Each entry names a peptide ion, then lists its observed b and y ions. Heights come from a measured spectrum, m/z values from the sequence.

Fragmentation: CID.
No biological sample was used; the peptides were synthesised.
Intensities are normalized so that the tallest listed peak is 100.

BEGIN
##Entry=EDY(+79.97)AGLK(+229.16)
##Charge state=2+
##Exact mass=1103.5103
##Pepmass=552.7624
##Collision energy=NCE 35
mz,Abund %,label
376.276,100.0,y1
546.381,31.0,y3
489.360,25.0,y2
617.418,19.0,y4
729.249,8.0,b6
488.106,6.0,b3
616.165,6.0,b5
430.728,3.0,y5^2
860.448,2.0,y5
END

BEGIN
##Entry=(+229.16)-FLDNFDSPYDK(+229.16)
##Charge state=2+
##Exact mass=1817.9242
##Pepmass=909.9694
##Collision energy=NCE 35
mz,Abund %,label
838.451,100.0,y5
981.488,94.0,b6
605.350,62.0,b3
376.276,45.0,y1
1214.589,38.0,y8
1443.663,35.0,b10
751.419,22.0,y4
377.239,17.0,b1
490.323,14.0,b2
1068.520,14.0,b7
866.461,12.0,b5
953.478,10.0,y6
1329.616,10.0,y9
491.303,9.0,y2
719.393,9.0,b4
1442.700,9.0,y10
1100.546,6.0,y7
1328.636,4.0,b9
654.366,3.0,y3
477.243,1.0,y6^2
END

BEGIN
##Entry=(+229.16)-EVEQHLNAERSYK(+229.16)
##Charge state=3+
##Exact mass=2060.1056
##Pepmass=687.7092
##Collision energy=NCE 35
mz,Abund %,label
852.441,100.0,b5
587.324,49.1,b3
737.902,47.4,y10^2
626.371,42.1,y3
715.382,42.1,b4
391.740,35.1,y4^2
540.288,35.1,b7^2
359.213,26.3,b1
426.724,26.3,b5^2
673.873,26.3,y9^2
802.423,26.3,y11^2
605.343,22.8,y8^2
843.426,22.8,b12^2
376.276,21.1,y1
539.339,19.3,y2
965.525,17.5,b6
718.378,15.8,b10^2
458.281,14.0,b2
1079.568,14.0,b7
575.806,12.3,b8^2
1279.648,12.3,b9
548.801,10.5,y7^2
491.780,8.8,y6^2
640.328,8.8,b9^2
782.472,8.8,y4
456.261,7.0,y5^2
483.266,7.0,b6^2
1096.595,7.0,y7
982.552,5.3,y6
761.894,3.5,b11^2
911.515,3.5,y5
1150.605,3.5,b8
1209.679,3.5,y8
1346.738,3.5,y9
END

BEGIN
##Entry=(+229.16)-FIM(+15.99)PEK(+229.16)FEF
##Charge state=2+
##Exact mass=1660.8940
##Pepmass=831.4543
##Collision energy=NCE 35
mz,Abund %,label
799.455,100.0,y4
1025.551,20.0,y6
748.915,12.0,b8^2
490.323,10.0,b2
377.239,8.0,b1
637.358,7.0,b3
684.393,5.0,b7^2
610.859,4.0,b6^2
1172.586,4.0,y7
1285.670,3.0,y8
734.411,2.0,b4
863.453,2.0,b5
END

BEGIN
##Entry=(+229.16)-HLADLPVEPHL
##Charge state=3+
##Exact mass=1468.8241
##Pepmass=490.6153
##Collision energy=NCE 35
mz,Abund %,label
333.692,100.0,b4^2
691.377,99.0,y6
346.192,89.0,y6^2
390.234,60.0,b5^2
779.461,48.0,b5
666.377,34.0,b4
366.214,21.0,y3
552.308,18.0,y10^2
367.229,14.0,b1
438.761,14.0,b6^2
594.325,14.0,y5
276.179,11.0,b3^2
402.734,8.0,y7^2
919.488,7.0,y8
480.313,5.0,b2
551.350,5.0,b3
240.660,4.0,b2^2
269.161,3.0,y2
804.461,3.0,y7
495.256,2.0,y4
END

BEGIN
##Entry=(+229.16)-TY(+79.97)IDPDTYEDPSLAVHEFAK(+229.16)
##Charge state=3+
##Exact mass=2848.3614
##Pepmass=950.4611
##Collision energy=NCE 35
mz,Abund %,label
918.472,100.0,y14^2
1024.512,15.0,y16^2
664.382,13.0,y10^2
802.359,13.0,b4
860.483,10.0,y5
376.276,8.0,y1
1522.619,8.0,b10
723.424,7.0,y4
594.381,4.0,y3
721.896,4.0,y11^2
867.949,4.0,y13^2
899.411,4.0,b5
1014.438,4.0,b6
1063.980,4.0,b16^2
1327.757,4.0,y10
786.417,3.0,y12^2
1030.588,3.0,y7
1115.486,3.0,b7
1128.501,3.0,b17^2
1143.672,3.0,y8
430.745,2.0,y5^2
447.313,2.0,y2
572.340,2.0,y8^2
687.332,2.0,b3
959.551,2.0,y6
1202.035,2.0,b18^2
1230.704,2.0,y9
1407.592,2.0,b9
1442.784,2.0,y11
574.248,1.0,b2
615.856,1.0,y9^2
1082.026,1.0,y17^2
1278.549,1.0,b8
END

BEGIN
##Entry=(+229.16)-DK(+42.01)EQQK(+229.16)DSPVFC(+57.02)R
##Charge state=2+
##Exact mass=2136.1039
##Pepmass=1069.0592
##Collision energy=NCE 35
mz,Abund %,label
765.371,100.0,y6
1372.747,87.0,b7
896.964,70.0,y12^2
678.339,9.0,y5
747.390,7.0,y10^2
982.003,7.0,b12^2
644.345,6.0,b3
880.398,6.0,y7
686.877,5.0,b7^2
1257.720,5.0,b6
1459.779,5.0,b8
828.454,4.0,b10^2
900.462,4.0,b5
901.988,4.0,b11^2
1237.656,4.0,y8
1493.773,4.0,y10
482.218,3.0,y3
515.303,3.0,b2
730.393,3.0,b8^2
772.404,3.0,b4
1792.921,3.0,y12
345.197,2.0,b1
1365.715,2.0,y9
1622.816,2.0,y11
1655.901,2.0,b10
1802.969,2.0,b11
1963.000,2.0,b12
811.912,1.0,y11^2
END